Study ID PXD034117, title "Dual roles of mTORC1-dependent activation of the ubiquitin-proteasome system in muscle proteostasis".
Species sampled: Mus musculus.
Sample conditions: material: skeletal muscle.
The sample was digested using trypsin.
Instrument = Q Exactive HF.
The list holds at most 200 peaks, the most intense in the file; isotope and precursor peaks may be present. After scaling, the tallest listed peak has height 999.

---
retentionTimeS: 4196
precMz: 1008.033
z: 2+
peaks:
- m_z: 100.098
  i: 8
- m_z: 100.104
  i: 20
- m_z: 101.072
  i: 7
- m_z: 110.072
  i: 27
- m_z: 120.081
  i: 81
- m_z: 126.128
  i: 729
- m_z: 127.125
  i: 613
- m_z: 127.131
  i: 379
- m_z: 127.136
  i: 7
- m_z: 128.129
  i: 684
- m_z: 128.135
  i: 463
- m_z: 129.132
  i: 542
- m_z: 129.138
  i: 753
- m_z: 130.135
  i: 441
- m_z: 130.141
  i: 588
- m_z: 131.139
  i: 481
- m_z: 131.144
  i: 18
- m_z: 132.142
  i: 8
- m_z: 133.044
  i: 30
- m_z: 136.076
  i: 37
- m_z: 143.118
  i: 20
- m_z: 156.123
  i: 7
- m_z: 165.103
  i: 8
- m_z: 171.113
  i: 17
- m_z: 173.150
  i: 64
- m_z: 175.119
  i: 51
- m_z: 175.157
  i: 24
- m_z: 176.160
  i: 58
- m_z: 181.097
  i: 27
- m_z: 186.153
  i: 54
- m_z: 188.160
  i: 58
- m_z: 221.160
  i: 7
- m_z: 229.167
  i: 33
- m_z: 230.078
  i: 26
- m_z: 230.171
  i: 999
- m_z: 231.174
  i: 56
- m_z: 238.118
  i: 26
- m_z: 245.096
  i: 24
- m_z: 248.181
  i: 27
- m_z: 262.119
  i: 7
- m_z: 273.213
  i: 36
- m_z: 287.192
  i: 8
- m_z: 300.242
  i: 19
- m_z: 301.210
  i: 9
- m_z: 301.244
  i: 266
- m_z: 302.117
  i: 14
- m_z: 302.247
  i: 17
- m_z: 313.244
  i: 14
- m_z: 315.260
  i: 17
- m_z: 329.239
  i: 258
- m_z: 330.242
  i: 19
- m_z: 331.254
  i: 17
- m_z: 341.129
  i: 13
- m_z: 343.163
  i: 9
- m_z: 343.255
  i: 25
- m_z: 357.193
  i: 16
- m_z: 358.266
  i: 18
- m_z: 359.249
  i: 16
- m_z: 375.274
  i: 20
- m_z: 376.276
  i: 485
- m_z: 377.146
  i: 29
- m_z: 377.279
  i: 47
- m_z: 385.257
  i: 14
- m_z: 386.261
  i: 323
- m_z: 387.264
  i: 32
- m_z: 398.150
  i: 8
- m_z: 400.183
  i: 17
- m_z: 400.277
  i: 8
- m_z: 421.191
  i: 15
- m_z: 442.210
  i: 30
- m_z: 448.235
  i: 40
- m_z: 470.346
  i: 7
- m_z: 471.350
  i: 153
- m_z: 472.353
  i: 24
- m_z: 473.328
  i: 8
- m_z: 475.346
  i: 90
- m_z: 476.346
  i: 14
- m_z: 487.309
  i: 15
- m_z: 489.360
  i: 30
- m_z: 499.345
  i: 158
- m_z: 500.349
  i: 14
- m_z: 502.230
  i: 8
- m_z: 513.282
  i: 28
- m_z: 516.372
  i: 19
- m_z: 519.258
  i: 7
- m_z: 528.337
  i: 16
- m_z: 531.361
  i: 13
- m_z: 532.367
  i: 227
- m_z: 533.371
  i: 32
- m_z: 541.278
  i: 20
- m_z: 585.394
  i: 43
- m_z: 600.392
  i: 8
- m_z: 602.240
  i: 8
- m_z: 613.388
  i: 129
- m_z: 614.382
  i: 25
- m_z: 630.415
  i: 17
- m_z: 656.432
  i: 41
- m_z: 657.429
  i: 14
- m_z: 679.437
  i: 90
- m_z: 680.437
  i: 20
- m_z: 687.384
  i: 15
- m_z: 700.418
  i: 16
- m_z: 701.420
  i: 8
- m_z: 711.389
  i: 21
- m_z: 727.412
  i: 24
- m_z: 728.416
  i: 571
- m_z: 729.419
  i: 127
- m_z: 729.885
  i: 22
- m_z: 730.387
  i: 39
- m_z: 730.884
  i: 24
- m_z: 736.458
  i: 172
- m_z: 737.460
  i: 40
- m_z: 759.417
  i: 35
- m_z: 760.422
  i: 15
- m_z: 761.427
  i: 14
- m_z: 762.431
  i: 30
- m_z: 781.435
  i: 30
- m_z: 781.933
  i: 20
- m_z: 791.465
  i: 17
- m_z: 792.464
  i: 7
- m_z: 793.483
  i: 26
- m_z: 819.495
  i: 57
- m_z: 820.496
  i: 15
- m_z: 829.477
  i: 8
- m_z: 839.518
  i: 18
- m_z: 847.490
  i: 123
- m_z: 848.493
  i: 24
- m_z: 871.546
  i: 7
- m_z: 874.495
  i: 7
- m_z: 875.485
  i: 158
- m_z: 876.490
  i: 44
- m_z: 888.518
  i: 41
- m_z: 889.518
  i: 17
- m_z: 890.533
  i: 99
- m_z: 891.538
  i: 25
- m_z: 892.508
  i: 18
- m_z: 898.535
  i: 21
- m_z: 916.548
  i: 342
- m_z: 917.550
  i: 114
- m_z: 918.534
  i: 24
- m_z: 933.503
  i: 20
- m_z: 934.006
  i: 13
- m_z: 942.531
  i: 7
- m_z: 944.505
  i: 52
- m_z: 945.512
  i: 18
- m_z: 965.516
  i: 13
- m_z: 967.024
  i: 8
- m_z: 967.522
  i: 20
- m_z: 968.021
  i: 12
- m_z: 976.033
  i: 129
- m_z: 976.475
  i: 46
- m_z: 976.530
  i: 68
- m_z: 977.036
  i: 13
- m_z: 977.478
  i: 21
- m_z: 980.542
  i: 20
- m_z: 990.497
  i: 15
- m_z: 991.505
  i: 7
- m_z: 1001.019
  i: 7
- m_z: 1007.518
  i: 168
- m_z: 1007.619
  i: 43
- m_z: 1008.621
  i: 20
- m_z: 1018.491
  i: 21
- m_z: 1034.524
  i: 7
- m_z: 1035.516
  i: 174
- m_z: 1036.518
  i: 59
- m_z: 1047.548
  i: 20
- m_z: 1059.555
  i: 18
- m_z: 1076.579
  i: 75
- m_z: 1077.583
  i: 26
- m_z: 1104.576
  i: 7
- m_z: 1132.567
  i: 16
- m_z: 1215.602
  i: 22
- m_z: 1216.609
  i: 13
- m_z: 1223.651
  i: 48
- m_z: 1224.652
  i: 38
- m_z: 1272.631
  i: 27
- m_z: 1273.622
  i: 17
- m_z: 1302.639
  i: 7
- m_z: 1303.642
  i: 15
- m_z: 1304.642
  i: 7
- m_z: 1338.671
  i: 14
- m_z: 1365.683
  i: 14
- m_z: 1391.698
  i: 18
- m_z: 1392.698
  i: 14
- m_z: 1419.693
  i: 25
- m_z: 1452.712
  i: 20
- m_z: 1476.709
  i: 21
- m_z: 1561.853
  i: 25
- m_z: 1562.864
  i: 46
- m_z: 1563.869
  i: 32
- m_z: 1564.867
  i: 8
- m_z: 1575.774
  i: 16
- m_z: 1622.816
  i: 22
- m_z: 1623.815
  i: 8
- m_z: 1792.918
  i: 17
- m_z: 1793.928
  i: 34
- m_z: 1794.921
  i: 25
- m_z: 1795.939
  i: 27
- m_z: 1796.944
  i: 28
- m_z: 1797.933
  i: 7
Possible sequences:
  (tmt)-VGINDFC(cam)PM(ox)GFGVK(tmt) (99%)
Modified residues: a TMT 6/10/11-plex tag on the N-terminus, carbamidomethylation on C7, oxidation on M9 and a TMT 6/10/11-plex tag on K14; Molecular formula: C85[13C]8H145N19[15N]2O24S2; Monoisotopic mass: 2014.0422 Da; Intensity explained: 83%; Bond coverage: 13 of 13; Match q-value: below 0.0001; Protein match: Biglycan (Bgn, P28653); Residues: 316-329; Protein's organism: Mus musculus; Observed mass: 2014.051 Da; Order not fixed by the main ion series: none
Peak labels: 230.171: tag ion; 129.138: reporter ion; 126.128: reporter ion; 128.129: reporter ion; 127.125: reporter ion; 130.141: reporter ion; 728.416: b5; 129.132: reporter ion; 376.276: y1; 131.139: reporter ion; 128.135: reporter ion; 130.135: reporter ion; 127.131: reporter ion; 916.548: y7-CH4SO; 386.261: b2; 301.244: a1; 329.239: b1; 532.367: y3; 1035.516: b7; 736.458: y5; 1007.518: a7; 499.345: b3; 875.485: b6; 471.350: a3; 613.388: b4; 976.033: p-CH4SO^2; 729.419: b5 iso1; 847.490: a6; 917.550: y7-CH4SO iso1; 679.437: y4; 475.346: y2; 120.081: imm. F; 1076.579: y8-CH4SO; 976.530: p-CH4SO^2 iso1; 1036.518: b7 iso1; 819.495: y6-CH4SO; 231.174: tag ion iso1; 1223.651: y9-CH4SO; 377.279: y1 iso1; 876.490: b6 iso1; 585.394: a4; 737.460: y5 iso1; 1224.652: y9-CH4SO iso1; 533.371: y3 iso1; 387.264: b2 iso1; 133.044: imm. C(cam); 377.146: NDF internal; 1272.631: b10-CH4SO; 1077.583: y8-CH4SO iso1; 230.078: ND internal; 1419.693: b11-CH4SO; 245.096: PM(ox) internal; 472.353: a3 iso1; 848.493: a6 iso1; 1215.602: b9-CH4SO; 1622.816: y13-CH4SO; 1018.491: b7-NH3; 711.389: b5-NH3; 1476.709: b12-CH4SO; 143.118: GI-CO internal; 1452.712: y11-CH4SO; 680.437: y4 iso1; 980.542: y7; 330.242: b1 iso1; 358.266: a2; 131.144: reporter ion; 400.183: GIND internal; 302.247: a1 iso1; 171.113: GI internal; 359.249: y1-NH3; 700.418: a5; 1132.567: b8; 820.496: y6-CH4SO iso1; 476.346: y2 iso1; 1338.671: y10-CH4SO; 500.349: b3 iso1; 302.117: PM(ox)G internal; 977.036: p-CH4SO^2 iso2; 1216.609: b9-CH4SO iso1; 343.163: IND internal; 1623.815: y13-CH4SO iso1; 701.420: a5 iso1; 132.142: reporter ion iso1; 1104.576: a8; 262.119: GFG internal; 127.136: reporter ion